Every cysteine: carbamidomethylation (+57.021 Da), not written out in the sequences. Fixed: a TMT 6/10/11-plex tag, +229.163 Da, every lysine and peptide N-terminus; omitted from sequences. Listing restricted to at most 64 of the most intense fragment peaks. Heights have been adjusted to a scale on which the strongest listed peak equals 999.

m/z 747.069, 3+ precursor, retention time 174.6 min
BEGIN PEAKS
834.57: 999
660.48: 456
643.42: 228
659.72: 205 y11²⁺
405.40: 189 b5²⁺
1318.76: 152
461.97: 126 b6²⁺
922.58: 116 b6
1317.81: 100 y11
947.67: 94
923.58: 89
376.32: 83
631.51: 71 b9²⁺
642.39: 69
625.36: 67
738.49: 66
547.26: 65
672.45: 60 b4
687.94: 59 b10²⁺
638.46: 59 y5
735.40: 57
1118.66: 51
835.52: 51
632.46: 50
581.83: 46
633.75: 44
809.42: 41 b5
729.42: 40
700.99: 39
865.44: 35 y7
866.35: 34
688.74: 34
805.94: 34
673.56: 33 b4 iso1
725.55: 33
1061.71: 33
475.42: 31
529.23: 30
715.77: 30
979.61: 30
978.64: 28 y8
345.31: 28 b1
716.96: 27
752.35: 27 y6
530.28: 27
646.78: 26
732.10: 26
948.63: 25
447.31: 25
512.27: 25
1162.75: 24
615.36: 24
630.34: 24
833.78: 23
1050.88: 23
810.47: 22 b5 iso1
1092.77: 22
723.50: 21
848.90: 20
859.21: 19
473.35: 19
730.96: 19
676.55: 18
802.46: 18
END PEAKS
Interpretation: DPTEHIPEIILNNFTTR (very strong, 99%)
PTMs: only the fixed ones | Calculated monoisotopic mass: 2238.1847 Da | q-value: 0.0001 | From protein: Ribosome production factor 1 (RPF1, Q9H9Y2) | Taxon: Homo sapiens | Neutral mass: 2238.185 Da

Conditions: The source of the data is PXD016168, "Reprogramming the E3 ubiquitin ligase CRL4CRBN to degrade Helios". The material is from Homo sapiens. Sample details: run type: fraction series; strain: Jurkat; material: cells; health: T-cell acute lymphoblastic leukemia cell line; time: 4 hours; tmt channels: vehicle (DMSO) x3, ALV1 1 µM, ALV2 1 µM; fraction: 21. Digestion of the proteins employed trypsin. Instrument used: Orbitrap Fusion Lumos. Fragmentation used: CID. Fragment m/z values are accurate only to about 0.5.